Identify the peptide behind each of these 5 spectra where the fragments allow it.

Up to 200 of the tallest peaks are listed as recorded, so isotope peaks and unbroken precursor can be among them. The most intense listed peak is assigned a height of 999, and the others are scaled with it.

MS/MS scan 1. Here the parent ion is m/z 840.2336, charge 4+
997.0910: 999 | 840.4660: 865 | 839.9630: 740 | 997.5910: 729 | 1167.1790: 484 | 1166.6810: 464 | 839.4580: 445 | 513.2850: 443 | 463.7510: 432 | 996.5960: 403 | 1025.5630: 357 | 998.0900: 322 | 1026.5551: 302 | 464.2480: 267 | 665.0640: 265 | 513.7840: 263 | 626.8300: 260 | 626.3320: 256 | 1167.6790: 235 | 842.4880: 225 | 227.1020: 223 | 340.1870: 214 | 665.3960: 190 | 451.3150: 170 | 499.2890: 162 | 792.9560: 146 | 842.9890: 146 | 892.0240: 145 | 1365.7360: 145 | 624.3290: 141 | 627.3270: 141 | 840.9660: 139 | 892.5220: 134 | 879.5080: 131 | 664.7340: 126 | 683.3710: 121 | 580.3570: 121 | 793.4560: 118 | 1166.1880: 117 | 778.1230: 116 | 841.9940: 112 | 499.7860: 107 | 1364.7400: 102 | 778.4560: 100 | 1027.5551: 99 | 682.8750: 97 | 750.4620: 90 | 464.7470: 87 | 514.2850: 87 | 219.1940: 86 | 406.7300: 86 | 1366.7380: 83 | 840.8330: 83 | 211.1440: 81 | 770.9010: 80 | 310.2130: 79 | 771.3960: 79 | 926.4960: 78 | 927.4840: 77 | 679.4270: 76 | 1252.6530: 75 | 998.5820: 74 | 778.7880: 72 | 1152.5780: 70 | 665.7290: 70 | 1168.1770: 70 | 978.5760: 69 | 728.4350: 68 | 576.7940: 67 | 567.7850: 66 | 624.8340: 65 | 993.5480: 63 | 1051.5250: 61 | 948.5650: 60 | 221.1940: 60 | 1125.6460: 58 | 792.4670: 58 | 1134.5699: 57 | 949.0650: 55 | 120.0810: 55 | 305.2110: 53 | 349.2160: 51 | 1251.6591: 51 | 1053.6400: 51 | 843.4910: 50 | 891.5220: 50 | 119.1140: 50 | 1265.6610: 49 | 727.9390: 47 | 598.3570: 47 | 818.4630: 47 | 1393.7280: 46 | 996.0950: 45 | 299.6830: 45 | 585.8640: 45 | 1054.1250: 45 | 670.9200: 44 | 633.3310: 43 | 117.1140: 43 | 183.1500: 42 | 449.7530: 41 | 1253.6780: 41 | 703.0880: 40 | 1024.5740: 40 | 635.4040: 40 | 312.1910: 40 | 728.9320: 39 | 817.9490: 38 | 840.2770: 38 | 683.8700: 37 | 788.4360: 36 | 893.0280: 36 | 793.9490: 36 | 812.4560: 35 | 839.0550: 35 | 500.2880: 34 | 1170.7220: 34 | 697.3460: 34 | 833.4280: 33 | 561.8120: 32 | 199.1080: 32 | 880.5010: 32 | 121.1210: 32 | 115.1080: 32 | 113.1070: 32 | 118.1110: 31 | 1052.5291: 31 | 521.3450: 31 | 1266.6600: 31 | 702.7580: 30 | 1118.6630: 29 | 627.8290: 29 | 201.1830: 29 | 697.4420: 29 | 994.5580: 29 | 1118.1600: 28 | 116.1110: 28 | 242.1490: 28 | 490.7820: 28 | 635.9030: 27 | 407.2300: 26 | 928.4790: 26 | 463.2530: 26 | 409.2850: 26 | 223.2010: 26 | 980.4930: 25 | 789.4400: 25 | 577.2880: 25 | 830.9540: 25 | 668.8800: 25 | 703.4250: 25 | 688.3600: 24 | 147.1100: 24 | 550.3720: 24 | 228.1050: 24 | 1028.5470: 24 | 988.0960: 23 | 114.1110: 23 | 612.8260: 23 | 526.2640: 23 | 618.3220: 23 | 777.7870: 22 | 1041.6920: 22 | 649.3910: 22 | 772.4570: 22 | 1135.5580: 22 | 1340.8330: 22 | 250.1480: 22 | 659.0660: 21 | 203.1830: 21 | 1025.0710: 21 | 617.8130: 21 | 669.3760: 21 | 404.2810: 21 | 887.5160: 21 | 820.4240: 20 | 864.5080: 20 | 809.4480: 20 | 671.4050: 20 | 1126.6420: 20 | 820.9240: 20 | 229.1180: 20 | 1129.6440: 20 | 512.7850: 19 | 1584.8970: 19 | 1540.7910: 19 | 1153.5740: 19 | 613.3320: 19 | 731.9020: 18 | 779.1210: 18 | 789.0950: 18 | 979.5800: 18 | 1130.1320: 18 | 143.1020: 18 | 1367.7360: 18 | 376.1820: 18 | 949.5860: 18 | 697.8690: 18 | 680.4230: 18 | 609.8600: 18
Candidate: (itraq8)-GHVVDNVPEIPLVVEN(deam)AVESAK(itraq8)K(itraq8) with an M+1 precursor
Chance of being right: 90%
Labelled peaks:
ion	m/z
y(13)²⁺	997.0910
y(13)²⁺ iso1	997.5910
y(16)²⁺ iso1	1167.1790
y(16)²⁺	1166.6810
b(7)²⁺	513.2850
b(6)²⁺	463.7510
b(7)	1025.5630
y(13)²⁺ iso2	998.0900
b(6)²⁺ iso1	464.2480
y(13)³⁺	665.0640
b(7)²⁺ iso1	513.7840
b(9)²⁺ iso1	626.8300
b(9)²⁺	626.3320
y(16)²⁺ iso2	1167.6790
y(10)²⁺	842.4880
internal-PE	227.1020
internal-PEI	340.1870
y(13)³⁺ iso1	665.3960
y(1)	451.3150
b(2)	499.2890
y(9)²⁺	792.9560
y(10)²⁺ iso1	842.9890
y(11)²⁺	892.0240
b(10) iso1	1365.7360
b(9)²⁺ iso2	627.3270
y(11)²⁺ iso1	892.5220
b(10)²⁺ iso1	683.3710
b(3)-H2O	580.3570
y(9)²⁺ iso1	793.4560
y(16)³⁺	778.1230
b(10)	1364.7400
y(16)³⁺ iso1	778.4560
b(10)²⁺	682.8750
b(6)²⁺ iso2	464.7470
b(7)²⁺ iso2	514.2850
b(5)²⁺	406.7300
b(10) iso2	1366.7380
internal-IP	211.1440
internal-PLV	310.2130
b(6)	926.4960
b(9) iso1	1252.6530
y(16)³⁺ iso2	778.7880
y(13)³⁺ iso2	665.7290
y(16)²⁺ iso3	1168.1770
y(8)²⁺	728.4350
y(12)²⁺	948.5650
y(12)²⁺ iso1	949.0650
tag ion	305.2110
b(4)²⁺	349.2160
b(9)	1251.6591
y(14)²⁺	1053.6400
y(10)²⁺ iso2	843.4910
reporter	119.1140
b(3)	598.3570
b(3)²⁺	299.6830
y(5)²⁺	585.8640
y(7)²⁺	670.9200
reporter	117.1140
internal-IP-CO	183.1500
y(14)³⁺ iso1	703.0880
y(6)²⁺	635.4040
y(8)²⁺ iso1	728.9320
b(10)²⁺ iso2	683.8700
y(11)²⁺ iso2	893.0280
b(5)	812.4560
b(2) iso1	500.2880
y(5)	1170.7220
b(8)²⁺	561.8120
internal-PE-CO	199.1080
reporter	121.1210
reporter	115.1080
reporter	113.1070
reporter	118.1110
y(4)²⁺	521.3450
y(14)³⁺	702.7580
y(15)²⁺ iso1	1118.6630
b(9)²⁺ iso3	627.8290
y(15)²⁺	1118.1600
reporter	116.1110
y(6)²⁺ iso1	635.9030
b(5)²⁺ iso1	407.2300
y(14)³⁺ iso2	703.4250
internal-PE iso1	228.1050
y(13)-H2O²⁺	988.0960
reporter	114.1110
y(4)	1041.6920
internal-PEIPLV	649.3910
y(7)	1340.8330
b(2)²⁺	250.1480
b(9)-NH3²⁺	617.8130
internal-VE	229.1180
y(9)	1584.8970
y(16)³⁺ iso3	779.1210
b(10) iso3	1367.7360

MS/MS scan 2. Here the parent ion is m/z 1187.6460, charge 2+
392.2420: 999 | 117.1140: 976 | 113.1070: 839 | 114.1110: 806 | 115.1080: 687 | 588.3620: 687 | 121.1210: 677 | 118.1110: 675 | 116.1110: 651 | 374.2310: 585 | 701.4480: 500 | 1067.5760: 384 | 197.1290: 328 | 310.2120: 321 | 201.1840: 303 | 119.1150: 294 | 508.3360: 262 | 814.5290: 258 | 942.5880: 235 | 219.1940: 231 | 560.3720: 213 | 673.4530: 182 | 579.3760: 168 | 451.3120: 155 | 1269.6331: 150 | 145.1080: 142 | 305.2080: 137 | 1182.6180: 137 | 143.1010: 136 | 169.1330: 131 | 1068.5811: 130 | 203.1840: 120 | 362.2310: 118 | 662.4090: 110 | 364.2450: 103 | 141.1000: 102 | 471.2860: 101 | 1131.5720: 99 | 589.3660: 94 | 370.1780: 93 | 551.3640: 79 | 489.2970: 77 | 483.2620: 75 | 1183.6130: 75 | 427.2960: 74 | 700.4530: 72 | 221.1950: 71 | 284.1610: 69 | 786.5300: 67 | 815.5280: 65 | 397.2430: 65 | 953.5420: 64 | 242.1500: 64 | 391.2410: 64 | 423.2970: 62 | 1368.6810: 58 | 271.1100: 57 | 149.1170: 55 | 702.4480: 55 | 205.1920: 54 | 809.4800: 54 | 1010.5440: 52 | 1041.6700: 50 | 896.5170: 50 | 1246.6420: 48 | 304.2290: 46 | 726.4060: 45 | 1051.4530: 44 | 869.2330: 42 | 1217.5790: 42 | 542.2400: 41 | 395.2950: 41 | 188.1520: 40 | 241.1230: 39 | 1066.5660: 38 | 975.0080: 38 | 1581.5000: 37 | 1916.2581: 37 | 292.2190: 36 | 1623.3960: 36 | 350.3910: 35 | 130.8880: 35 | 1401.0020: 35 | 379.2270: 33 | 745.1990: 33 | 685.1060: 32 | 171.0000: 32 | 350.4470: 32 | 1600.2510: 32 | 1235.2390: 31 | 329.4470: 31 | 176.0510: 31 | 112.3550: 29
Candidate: (itraq8)-SPVIIQVSN(deam)GGGSFM(ox)AGK(itraq8)
Chance of being right: 85%
Also possible: (itraq8)-SPVIIQVSNGGGSFM(ox)AGK(itraq8) with an M+1 precursor 5%
A deamidated peptide is hard to tell from a heavier isotope of the unmodified one.
Labelled peaks for the leading candidate:
ion	m/z
b(1)	392.2420
reporter	117.1140
reporter	113.1070
reporter	114.1110
reporter	115.1080
b(3)	588.3620
reporter	121.1210
reporter	118.1110
reporter	116.1110
b(4)	701.4480
y(9)-CH4SO	1067.5760
internal-PVI	310.2120
reporter	119.1150
y(2)	508.3360
b(5)	814.5290
b(6)	942.5880
a(3)	560.3720
a(4)	673.4530
y(3)	579.3760
y(1)	451.3120
y(11)-CH4SO	1269.6331
y(9)-CH4SO iso1	1068.5811
y(4)-CH4SO	662.4090
a(1)	364.2450
b(2)-H2O	471.2860
y(9)	1131.5720
b(3) iso1	589.3660
b(2)	489.2970
a(5)	786.5300
b(5) iso1	815.5280
internal-PVII	423.2970
b(4) iso1	702.4480
y(5)-CH4SO	809.4800
b(7)	1041.6700
y(4)	726.4060

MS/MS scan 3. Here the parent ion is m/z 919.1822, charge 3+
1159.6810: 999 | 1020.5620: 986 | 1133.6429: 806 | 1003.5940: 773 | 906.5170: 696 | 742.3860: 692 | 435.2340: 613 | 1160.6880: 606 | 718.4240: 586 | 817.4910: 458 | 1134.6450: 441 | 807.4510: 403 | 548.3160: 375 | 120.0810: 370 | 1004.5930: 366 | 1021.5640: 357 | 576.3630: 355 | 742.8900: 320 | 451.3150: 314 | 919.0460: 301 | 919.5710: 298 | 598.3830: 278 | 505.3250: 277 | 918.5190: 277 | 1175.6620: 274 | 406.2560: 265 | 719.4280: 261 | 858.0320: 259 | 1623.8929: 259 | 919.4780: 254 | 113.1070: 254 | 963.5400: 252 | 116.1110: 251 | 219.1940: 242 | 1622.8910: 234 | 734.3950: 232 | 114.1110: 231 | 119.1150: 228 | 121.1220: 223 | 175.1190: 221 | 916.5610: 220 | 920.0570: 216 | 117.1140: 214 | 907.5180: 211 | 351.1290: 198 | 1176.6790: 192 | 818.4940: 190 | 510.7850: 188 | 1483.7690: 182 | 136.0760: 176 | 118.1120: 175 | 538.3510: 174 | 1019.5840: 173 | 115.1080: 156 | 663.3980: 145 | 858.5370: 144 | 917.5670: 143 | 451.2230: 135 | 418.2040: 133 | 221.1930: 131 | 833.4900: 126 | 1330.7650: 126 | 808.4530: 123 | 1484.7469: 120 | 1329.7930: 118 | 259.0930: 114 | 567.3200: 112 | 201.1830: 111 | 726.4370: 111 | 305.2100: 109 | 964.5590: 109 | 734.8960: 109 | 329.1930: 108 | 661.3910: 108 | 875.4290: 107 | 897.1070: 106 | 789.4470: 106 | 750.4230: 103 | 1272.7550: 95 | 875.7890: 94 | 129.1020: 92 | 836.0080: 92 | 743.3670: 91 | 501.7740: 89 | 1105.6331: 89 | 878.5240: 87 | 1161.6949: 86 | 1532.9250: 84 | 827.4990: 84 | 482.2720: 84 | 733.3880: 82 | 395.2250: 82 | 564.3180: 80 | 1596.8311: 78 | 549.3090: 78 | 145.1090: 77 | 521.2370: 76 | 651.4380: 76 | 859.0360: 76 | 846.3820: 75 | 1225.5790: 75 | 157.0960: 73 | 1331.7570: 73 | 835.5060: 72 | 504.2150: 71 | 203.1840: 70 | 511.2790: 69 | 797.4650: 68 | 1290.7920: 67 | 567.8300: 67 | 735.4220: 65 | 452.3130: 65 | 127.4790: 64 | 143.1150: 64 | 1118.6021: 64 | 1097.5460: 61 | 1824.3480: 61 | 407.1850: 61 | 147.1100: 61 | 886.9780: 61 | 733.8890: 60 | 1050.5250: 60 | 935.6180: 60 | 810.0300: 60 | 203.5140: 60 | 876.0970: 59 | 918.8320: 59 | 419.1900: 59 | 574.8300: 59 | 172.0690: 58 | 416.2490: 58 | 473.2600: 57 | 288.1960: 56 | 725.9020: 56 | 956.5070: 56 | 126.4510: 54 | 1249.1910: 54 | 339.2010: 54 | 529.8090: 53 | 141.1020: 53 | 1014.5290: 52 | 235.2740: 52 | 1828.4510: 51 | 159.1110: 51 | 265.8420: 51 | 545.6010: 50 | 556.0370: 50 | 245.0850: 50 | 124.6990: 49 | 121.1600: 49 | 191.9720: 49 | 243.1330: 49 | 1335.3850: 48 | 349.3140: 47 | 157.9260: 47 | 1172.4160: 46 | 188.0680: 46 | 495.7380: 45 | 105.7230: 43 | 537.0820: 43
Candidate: none found

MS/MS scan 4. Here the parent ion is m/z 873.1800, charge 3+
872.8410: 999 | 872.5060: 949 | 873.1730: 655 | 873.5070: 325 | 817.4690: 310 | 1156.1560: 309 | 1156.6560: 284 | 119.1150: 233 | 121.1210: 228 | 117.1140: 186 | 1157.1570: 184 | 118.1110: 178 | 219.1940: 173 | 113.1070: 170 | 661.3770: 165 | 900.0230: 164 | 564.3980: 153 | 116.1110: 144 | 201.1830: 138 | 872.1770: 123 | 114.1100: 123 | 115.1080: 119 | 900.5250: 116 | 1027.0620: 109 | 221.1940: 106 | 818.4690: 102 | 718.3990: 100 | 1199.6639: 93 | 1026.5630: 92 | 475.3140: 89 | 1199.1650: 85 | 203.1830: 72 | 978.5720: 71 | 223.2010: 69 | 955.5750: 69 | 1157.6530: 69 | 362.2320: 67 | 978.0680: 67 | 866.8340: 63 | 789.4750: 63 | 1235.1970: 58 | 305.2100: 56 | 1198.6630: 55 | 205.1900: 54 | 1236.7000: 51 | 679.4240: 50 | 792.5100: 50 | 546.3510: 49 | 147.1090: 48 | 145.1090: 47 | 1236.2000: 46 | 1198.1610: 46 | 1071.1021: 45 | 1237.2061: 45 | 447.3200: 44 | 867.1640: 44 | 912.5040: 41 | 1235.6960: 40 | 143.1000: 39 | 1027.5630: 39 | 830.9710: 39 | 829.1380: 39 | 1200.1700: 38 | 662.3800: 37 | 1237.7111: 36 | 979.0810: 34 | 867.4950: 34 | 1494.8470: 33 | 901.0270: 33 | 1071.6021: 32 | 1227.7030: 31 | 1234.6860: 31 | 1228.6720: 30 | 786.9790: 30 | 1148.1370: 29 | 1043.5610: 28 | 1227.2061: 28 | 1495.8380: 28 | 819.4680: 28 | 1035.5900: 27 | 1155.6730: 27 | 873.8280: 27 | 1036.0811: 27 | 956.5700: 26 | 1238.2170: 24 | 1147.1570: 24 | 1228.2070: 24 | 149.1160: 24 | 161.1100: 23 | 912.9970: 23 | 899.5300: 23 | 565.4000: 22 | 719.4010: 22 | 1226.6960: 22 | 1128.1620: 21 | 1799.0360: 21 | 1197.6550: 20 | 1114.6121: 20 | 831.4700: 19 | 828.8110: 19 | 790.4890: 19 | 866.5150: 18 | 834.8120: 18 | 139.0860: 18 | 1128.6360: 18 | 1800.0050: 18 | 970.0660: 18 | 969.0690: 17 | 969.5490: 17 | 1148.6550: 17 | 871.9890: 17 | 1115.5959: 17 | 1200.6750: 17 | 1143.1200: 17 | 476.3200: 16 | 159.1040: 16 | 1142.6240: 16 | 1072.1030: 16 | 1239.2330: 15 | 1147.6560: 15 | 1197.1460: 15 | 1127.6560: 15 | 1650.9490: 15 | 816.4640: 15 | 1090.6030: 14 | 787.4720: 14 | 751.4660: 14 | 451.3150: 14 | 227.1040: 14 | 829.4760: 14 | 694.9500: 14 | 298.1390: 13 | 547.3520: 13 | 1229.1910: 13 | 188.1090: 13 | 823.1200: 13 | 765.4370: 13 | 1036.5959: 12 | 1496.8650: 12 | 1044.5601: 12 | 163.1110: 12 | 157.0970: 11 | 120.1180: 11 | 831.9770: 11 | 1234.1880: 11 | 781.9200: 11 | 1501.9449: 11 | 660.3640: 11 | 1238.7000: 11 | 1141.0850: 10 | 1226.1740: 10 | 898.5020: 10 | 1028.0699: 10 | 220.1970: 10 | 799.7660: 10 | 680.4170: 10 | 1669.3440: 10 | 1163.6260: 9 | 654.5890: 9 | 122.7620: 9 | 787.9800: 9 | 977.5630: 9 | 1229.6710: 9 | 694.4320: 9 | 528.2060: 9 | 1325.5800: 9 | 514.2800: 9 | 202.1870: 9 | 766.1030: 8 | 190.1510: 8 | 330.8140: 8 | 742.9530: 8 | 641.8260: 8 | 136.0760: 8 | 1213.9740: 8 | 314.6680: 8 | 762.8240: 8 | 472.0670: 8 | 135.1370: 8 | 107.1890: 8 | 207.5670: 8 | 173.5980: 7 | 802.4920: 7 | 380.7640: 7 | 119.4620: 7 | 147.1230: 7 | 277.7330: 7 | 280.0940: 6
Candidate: (itraq8)-GLADGVPEANK(itraq8)YLDK(itraq8)L with an M+2 precursor
Chance of being right: 99%
Labelled peaks:
ion	m/z
prec³⁺ iso1	872.8410
prec³⁺	872.5060
prec³⁺ iso2	873.1730
prec³⁺ iso3	873.5070
b(6)	817.4690
reporter	119.1150
reporter	121.1210
reporter	117.1140
reporter	118.1110
reporter	113.1070
b(4)	661.3770
y(10)²⁺	900.0230
y(2)	564.3980
reporter	116.1110
reporter	114.1100
reporter	115.1080
y(10)²⁺ iso1	900.5250
b(14)²⁺ iso1	1027.0620
b(6) iso1	818.4690
b(5)	718.3990
b(14)²⁺	1026.5630
b(2)	475.3140
y(12)²⁺ iso1	978.5720
y(5)	955.5750
b(1)	362.2320
y(12)²⁺	978.0680
prec-NH3³⁺	866.8340
a(6)	789.4750
b(15)-NH3²⁺ iso2	1235.1970
tag ion	305.2100
y(3)	679.4240
y(4)	792.5100
b(3)	546.3510
y(14)²⁺	1071.1021
a(2)	447.3200
prec-NH3³⁺ iso1	867.1640
b(12)²⁺	912.5040
b(15)-NH3²⁺ iso3	1235.6960
b(14)²⁺ iso2	1027.5630
b(11)²⁺	830.9710
b(4) iso1	662.3800
y(12)²⁺ iso2	979.0810
prec-NH3³⁺ iso2	867.4950
y(10)²⁺ iso2	901.0270
y(14)²⁺ iso1	1071.6021
b(15)-NH3²⁺ iso1	1234.6860
y(8)²⁺	786.9790
b(8)	1043.5610
b(6) iso2	819.4680
y(13)²⁺	1035.5900
y(5) iso1	956.5700
y(2) iso1	565.4000
b(5) iso1	719.4010
y(15)²⁺ iso1	1128.1620
y(10)	1799.0360
b(9)	1114.6121
b(11)²⁺ iso1	831.4700
y(12)-H2O²⁺	969.0690
y(12)-NH3²⁺	969.5490
b(2) iso1	476.3200
y(14)²⁺ iso2	1072.1030
y(15)²⁺	1127.6560
y(7)²⁺	751.4660
internal-PEA	298.1390
b(3) iso1	547.3520
b(8) iso1	1044.5601
internal-GV	157.0970
reporter	120.1180
b(11)²⁺ iso2	831.9770
b(15)-NH3²⁺	1234.1880
b(14)²⁺ iso3	1028.0699
y(6)²⁺	694.4320
y(7)-NH3²⁺	742.9530
imm Y	136.0760

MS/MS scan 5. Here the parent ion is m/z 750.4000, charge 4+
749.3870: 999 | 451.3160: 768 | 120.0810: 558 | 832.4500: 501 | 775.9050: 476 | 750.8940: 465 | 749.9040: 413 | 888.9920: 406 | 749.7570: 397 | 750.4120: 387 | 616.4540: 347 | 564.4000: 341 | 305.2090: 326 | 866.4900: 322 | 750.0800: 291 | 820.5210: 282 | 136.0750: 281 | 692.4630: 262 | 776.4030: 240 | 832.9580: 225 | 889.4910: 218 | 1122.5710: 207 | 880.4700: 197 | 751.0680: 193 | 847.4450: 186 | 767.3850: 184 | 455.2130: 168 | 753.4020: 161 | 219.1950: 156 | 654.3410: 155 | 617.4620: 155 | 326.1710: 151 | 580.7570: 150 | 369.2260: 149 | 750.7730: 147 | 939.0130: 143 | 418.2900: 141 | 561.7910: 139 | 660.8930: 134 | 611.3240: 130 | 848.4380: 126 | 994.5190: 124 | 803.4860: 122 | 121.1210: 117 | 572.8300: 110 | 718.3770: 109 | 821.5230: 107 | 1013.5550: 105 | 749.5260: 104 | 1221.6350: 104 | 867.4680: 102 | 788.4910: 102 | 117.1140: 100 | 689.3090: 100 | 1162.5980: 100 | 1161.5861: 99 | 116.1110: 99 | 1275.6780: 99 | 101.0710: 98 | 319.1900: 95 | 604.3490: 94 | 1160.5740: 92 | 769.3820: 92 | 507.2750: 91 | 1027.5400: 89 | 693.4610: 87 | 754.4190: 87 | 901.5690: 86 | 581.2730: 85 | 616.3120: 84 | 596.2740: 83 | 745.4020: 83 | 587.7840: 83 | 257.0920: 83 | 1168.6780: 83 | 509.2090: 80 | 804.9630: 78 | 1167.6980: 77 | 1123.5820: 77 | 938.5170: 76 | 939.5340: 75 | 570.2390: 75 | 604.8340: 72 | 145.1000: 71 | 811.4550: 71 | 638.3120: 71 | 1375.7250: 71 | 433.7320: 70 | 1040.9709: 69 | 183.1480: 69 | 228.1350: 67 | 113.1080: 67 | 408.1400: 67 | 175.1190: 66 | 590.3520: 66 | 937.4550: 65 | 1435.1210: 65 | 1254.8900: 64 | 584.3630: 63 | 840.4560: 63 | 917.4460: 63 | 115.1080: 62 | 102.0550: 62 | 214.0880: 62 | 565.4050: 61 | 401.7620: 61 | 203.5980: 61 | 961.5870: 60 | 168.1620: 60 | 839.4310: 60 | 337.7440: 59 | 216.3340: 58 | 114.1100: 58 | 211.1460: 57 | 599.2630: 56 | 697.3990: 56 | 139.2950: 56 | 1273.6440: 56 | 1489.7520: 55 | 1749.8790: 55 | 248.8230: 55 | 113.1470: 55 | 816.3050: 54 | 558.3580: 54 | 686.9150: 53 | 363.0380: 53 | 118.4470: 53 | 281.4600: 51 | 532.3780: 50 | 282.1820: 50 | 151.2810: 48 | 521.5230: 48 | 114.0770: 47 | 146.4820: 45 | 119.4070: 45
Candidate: (itraq8)-IQADDFQVLLDDINNADVSK(itraq8)R with an M+1 precursor
Chance of being right: 99%
Labelled peaks:
ion	m/z
y(12)²⁺	832.4500
y(11)²⁺	775.9050
y(13)²⁺	888.9920
y(11)²⁺ iso1	776.4030
y(12)²⁺ iso1	832.9580
y(13)²⁺ iso1	889.4910
b(7)	1122.5710
y(13)-NH3²⁺	880.4700
b(5)	847.4450
y(11)-NH3²⁺	767.3850
y(14)²⁺ iso1	939.0130
b(1)	418.2900
y(9)²⁺	660.8930
b(6)	994.5190
reporter	121.1210
b(8)	1221.6350
reporter	117.1140
reporter	116.1110
imm Q	101.0710
y(8)²⁺	604.3490
b(7) iso1	1123.5820
y(14)²⁺	938.5170
reporter	113.1080
y(1)	175.1190
reporter	115.1080
y(6)-H2O	961.5870
reporter	114.1100

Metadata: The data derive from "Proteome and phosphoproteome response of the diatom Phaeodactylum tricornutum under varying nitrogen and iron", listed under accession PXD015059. The sample was prepared from Phaeodactylum tricornutum. Protein cleavage by trypsin. Acquired on LTQ Orbitrap Velos.